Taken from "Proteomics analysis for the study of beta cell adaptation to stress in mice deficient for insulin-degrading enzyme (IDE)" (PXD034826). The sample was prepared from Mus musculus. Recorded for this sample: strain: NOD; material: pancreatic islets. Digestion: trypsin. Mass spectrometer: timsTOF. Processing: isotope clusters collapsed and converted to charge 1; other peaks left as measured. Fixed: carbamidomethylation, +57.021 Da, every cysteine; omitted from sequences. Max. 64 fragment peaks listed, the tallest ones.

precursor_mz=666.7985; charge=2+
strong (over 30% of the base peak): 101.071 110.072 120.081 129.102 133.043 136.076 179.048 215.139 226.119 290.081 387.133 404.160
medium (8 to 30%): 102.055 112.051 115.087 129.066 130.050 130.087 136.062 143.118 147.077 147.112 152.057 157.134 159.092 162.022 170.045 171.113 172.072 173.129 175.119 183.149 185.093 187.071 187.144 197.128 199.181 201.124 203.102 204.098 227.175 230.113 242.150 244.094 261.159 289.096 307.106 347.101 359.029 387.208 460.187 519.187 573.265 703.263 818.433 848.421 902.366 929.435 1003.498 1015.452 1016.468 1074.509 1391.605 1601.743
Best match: LLCEGLQDPQC [confident]
Chemical formula: C54H89N15O20S2 | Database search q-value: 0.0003 | Source protein: Ribonuclease inhibitor (Rnh1, Q91VI7) | Neutral mass: 1331.582 Da
Labelled peaks: y1 = 179.048; y2 = 307.106; y3 = 404.160; y4 = 519.187; b2 = 227.175; b3 = 387.208; b5 = 573.265; b8 = 929.435; y2-H2O = 289.096; y2-NH3 = 290.081; y3-NH3 = 387.133; a2 = 199.181; internal CEG = 347.101; internal LCEG = 460.187; immonium Q = 101.071; immonium E = 102.055; immonium C(cam) = 133.043